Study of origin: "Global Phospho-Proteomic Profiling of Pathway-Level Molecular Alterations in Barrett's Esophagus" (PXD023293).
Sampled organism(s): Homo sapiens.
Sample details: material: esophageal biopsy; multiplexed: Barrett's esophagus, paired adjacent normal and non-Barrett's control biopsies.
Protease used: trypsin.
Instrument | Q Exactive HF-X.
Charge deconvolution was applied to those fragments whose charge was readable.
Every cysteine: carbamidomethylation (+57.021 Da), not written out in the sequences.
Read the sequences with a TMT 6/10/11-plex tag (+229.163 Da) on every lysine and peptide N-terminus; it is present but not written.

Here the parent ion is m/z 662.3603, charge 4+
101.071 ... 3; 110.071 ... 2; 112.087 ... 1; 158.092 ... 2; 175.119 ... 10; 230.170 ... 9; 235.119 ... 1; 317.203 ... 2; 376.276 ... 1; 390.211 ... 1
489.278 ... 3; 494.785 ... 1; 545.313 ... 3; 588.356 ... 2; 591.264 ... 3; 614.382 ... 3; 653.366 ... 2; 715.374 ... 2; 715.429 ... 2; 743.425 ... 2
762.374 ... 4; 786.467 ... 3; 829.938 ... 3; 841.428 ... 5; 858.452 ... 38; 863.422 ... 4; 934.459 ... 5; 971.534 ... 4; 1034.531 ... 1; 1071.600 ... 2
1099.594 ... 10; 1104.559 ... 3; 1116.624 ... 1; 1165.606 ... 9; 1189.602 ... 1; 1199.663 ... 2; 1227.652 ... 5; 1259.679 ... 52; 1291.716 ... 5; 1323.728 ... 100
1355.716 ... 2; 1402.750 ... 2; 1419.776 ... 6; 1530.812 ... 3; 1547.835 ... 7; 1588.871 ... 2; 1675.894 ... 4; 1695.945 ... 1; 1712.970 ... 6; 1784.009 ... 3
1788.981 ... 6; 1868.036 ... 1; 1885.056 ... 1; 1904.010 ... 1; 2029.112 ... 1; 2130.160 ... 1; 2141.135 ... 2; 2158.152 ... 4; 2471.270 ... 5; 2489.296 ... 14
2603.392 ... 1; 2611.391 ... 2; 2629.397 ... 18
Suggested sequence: RVEEDIQQQKATGSEVSQR
Posterior probability: 99%
Formula: C104[13C]8H190N32[15N]2O39 | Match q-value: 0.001 | Species: Homo sapiens | Measured neutral mass: 2645.412 Da
Annotation:
101.07  immonium Q
112.09  immonium R-NH3
158.09  y1-NH3+
175.12  y1+
230.17  tag ion
390.21  y3+
489.28  y4+
614.38  b3+
715.43  a4+
743.43  b4+
762.37  y7+
829.94  y13-NH3++
841.43  b5-NH3+
858.45  b5+
863.42  y8+
934.46  y9+
971.53  b6+
1071.60  a7+
1099.59  b7+
1199.66  a8+
1227.65  b8+
1291.72  y10+
1355.72  b9+
1402.75  y11-NH3+
1419.78  y11+
1530.81  y12-NH3+
1547.84  y12+
1675.89  y13+
1695.95  b10-NH3+
1712.97  b10+
1784.01  b11+
1788.98  y14+
1868.04  b12-NH3+
1885.06  b12+
1904.01  y15+
2029.11  b14+
2130.16  a15+
2141.14  b15-NH3+
2158.15  b15+